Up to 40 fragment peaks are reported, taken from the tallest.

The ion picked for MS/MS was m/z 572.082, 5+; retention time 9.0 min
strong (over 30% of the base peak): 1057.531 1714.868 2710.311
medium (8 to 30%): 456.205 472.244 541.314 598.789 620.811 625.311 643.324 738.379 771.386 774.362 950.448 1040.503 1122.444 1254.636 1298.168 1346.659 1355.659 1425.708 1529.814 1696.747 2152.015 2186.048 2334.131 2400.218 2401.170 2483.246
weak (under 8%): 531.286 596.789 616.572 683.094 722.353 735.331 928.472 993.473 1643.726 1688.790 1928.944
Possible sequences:
1. RKQKGSEENLDETREQKEKSPPDQ (probable, 90%)
Formula: C116H194N38O46; Share of listed intensity explained: 51%; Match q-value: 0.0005; Protein match: Alpha-adducin (Add1, Q63028); Location: 581-604; Observed mass: 2855.374 Da; Stretches of unproven order: R1-E8, L10-D11, E12-Q16, K17-E18, K19-S20
Annotated peaks: 456.205 y4 | 472.244 b8++ | 643.324 b11++ | 928.472 y8 | 1040.503 b9-NH3 | 1057.531 b9 | 1298.168 b22++ | 1346.659 b23-H2O++ | 1355.659 b23++ | 1425.708 y12-NH3 | 1928.944 b16 | 2186.048 b18 | 2401.170 b20 | 2710.311 b23

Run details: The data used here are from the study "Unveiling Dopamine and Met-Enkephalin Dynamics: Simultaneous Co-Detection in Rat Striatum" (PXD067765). Source organism: Rattus norvegicus. Fast-scan cyclic voltammetry at carbon microelectrodes was used to co-detect dopamine and met-enkephalin release in rat striatal slices under electrical stimulation of varying parameters. Peptides released from slices were captured on C18 microbeads and analysed by mass spectrometry to validate the enkephalin signals. Experimental condition: material: striatal slice releasate; extract: C18 microbead capture. Digestion enzyme: none used. Run on timsTOF Pro 2.